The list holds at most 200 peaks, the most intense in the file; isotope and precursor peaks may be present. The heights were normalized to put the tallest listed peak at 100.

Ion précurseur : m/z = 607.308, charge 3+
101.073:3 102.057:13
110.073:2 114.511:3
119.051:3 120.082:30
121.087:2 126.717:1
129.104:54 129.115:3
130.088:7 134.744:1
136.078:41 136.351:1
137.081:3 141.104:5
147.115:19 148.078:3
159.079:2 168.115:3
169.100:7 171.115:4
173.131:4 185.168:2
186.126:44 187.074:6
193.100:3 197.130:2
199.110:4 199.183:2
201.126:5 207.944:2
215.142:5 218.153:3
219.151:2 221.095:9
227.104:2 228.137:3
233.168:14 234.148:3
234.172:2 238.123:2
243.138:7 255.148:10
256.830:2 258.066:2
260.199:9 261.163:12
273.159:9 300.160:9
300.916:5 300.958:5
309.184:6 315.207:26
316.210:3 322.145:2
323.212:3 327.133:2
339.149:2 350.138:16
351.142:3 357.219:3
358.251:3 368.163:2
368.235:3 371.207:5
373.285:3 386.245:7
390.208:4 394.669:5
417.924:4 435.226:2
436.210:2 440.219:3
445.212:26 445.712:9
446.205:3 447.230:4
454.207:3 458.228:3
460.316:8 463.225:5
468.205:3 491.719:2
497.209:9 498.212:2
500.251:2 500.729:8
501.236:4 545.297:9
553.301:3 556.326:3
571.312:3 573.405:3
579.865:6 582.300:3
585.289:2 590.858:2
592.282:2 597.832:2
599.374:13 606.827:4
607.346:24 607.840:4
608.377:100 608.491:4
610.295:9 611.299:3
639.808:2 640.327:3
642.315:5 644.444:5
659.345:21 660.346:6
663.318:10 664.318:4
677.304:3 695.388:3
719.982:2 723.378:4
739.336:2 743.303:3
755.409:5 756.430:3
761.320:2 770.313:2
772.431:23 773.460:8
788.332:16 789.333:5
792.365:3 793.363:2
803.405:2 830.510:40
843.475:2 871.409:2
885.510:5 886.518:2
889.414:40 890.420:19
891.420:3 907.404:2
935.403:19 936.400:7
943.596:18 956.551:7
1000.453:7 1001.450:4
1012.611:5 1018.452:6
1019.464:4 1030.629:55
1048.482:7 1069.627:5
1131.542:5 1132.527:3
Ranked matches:
- TEHEYQFLLNTEPAK (confidence 99%)
Modifications: none
Chemical formula: C82H122N20O27
Backbone bonds with an ion: 10 of 14
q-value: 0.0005
Observed mass: 1818.902 Da
What each peak is: 129.104 [y1-18], 136.078 [Y immonium], 120.082 [F immonium], 315.207 [y3], 772.431 [y7], 659.345 [y6], 147.115 [y1], 935.403 [b7], 788.332 [b6], 102.057 [E immonium], 497.209 [b4], 545.297 [y5], 130.088 [y1-17], 936.400 [b7 13C], 1048.482 [b8], 660.346 [y6 13C], 789.333 [b6 13C], 642.315 [y6-17], 885.510 [y8], 394.669 [b6^2], 755.409 [y7-17], 201.126 [y2-17], 101.073 [Q immonium], 458.228 [internal-LNTE], 137.081 [Y immonium 13C], 316.210 [y3 13C], 218.153 [y2], 468.205 [b7^2], 907.404 [a7], 110.073 [H immonium], 368.163 [b3], 886.518 [y8 13C], 121.087 [F immonium 13C], 498.212 [b4 13C]

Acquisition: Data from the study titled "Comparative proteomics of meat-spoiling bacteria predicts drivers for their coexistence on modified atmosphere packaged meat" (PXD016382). Sample details: material: bacterial cells; medium: meat simulation medium; time: exponential growth phase. Enzyme: trypsin. Fragmentation was carried out by HCD, with Q Exactive HF-X as the instrument.